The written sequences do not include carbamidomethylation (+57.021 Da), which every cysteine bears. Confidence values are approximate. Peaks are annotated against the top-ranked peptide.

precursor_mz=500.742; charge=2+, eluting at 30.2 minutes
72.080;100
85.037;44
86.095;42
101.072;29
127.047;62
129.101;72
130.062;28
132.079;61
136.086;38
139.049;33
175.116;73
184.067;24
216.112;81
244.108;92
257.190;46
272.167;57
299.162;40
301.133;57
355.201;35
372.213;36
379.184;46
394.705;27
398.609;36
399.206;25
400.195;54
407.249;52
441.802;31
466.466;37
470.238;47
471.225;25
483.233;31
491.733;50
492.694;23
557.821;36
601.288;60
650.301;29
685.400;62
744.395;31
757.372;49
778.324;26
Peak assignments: 175.116 = y1; 399.206 = y3; 470.238 = y4; 601.288 = y5; 757.372 = y7; 379.184 = y7++; 244.108 = b2; 301.133 = b3; 400.195 = b4; 216.112 = a2; 491.733 = precursor-H2O++; 72.080 = immonium V
Match: GWGVMASHR
P(correct): 99%
Elemental formula: C43H65N15O11S | Theoretical neutral mass: 999.4709 Da | Explained intensity: 40% | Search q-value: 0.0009 | Measured neutral mass: 999.469 Da | Specificity: one end was not made by the enzyme

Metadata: Organism: Morus alba. Sample details: material: suspension culture cells; extract: total protein, phenol extraction, tryptic digest. The digestion used trypsin. Spectra were recorded on 6550 iFunnel Q-TOF LC/MS using CID fragmentation.